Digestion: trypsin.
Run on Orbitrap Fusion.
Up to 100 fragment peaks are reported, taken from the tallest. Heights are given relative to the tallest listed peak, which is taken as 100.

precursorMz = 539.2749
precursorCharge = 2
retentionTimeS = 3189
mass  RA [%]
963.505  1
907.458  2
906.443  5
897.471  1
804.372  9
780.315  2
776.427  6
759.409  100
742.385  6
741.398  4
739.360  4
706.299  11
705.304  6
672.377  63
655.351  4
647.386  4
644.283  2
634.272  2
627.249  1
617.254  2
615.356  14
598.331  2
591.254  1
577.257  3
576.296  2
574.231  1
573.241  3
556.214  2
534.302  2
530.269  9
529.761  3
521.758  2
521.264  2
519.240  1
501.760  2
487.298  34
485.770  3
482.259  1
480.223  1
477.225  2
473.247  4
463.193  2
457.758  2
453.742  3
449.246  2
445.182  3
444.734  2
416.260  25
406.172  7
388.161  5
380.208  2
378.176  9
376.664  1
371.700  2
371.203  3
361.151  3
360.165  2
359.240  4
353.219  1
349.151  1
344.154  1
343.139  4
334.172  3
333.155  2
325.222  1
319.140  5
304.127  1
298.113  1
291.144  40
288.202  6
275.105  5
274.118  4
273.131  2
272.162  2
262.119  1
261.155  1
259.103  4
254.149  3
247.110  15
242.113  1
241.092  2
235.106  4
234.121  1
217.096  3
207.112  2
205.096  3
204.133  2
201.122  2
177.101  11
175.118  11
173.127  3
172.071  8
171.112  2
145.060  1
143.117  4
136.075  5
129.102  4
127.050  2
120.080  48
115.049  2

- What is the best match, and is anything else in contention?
  GGGFSGQAGAIR [0.99]

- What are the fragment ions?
  y1 175.118, y2 288.202, y3 359.240, y4 416.260, y5 487.298, y6 615.356, y7 672.377, y8 759.409, y8(2+) 380.208, y9(2+) 453.742, y10 963.505, y10(2+) 482.259, b2 115.049, b3 172.071, b4 319.140, b5 406.172, b6 463.193, b7 591.254, y6-NH3 598.331, y7-NH3 655.351, y8-H2O 741.398, y8-NH3 742.385, y8-H2O(2+) 371.203, y8-NH3(2+) 371.700, y9-H2O(2+) 444.734, y10-H2O(2+) 473.247, y11-H2O(2+) 501.760, b5-H2O 388.161, b6-H2O 445.182, b7-H2O 573.241, b7-NH3 574.231, b8-H2O 644.283, a4 291.144, a5 378.176, precursor-H2O(2+) 530.269, internal-SG-H2O 127.050, internal-SG 145.060, internal-GF-CO 177.101, internal-GF 205.096, internal-FS-CO 207.112, internal-FS-H2O 217.096, internal-FS 235.106, internal-GGF 262.119, internal-SGQA 344.154, internal-GGFS 349.151, imm. F 120.080

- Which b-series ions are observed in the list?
  b2, b3, b4, b5, b6 and b7.